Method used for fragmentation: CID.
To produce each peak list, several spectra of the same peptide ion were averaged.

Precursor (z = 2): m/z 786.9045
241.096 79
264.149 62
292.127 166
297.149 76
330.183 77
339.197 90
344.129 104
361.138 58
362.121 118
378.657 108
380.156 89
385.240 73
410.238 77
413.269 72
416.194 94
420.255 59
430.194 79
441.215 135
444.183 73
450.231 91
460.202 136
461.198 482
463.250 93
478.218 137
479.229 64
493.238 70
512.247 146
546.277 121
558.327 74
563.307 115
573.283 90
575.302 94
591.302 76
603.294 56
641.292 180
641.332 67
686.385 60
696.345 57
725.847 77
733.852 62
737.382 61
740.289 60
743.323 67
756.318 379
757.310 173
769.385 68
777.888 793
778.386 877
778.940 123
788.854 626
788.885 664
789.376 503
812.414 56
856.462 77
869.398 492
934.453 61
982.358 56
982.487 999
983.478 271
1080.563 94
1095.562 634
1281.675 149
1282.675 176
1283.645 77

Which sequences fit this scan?
QYSVIILDEAHER - 0.99

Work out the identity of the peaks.
292.13 b2
361.14 b3-H2O
362.12 b3-NH3
378.66 y6++
413.27 internal SVII
441.22 y3
450.23 a4
460.20 b4-H2O
461.20 b4-NH3
463.25 internal YSVI
478.22 b4
479.23 b4 isotope
512.25 y4
563.31 a5
573.28 b5-H2O
591.30 b5
641.29 y5
641.33 y11++
686.39 b6-H2O
756.32 y6
757.31 y6 isotope
777.89 precursor-H2O++
778.39 precursor-NH3++
869.40 y7
982.49 y8
983.48 y8 isotope
1095.56 y9
1281.68 y11
1282.68 y11 isotope